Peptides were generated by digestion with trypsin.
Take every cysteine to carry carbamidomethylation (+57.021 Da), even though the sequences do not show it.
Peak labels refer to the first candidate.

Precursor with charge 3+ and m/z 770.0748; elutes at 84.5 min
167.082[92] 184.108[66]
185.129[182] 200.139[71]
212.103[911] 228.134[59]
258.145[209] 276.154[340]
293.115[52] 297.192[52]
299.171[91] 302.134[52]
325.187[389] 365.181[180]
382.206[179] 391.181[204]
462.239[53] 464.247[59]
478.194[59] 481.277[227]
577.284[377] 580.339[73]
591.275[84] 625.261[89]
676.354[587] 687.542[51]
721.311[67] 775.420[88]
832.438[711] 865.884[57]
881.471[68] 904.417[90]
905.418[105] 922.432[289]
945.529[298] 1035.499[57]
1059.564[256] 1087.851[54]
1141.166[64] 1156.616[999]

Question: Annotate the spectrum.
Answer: y2 +EK 276.154; y3 +D 391.181; y5 +SV 577.284; y6 +V 676.354; y7 +V 775.420; y8 +G 832.438; y9 +L 945.529; y10 +N 1059.564; y11 +P 1156.616; b2 +IA 185.129; b3 +N 299.171; b4 +Y 462.239; b5 +E 591.275; y2-H2O 258.145; b6-NH3 721.311; b8-H2O 922.432; b9-H2O 1035.499; internal PN-CO 184.108; internal NL-CO 200.139; internal PN 212.103; internal NL 228.134; internal YE 293.115; internal SVD 302.134; internal PNL 325.187; internal PNLG 382.206; internal ANYE 478.194; internal PNLGV 481.277

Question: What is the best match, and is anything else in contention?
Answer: IANYEFTTLVPNLGVVSVDEK, 0.99

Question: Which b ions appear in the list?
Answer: b2, b3, b4 and b5.

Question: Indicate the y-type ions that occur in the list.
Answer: y2, y3, y5, y6, y7, y8, y9, y10 and y11.

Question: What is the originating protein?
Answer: GTPase Obg (obg, O25074, Helicobacter pylori), residues 183 to 203.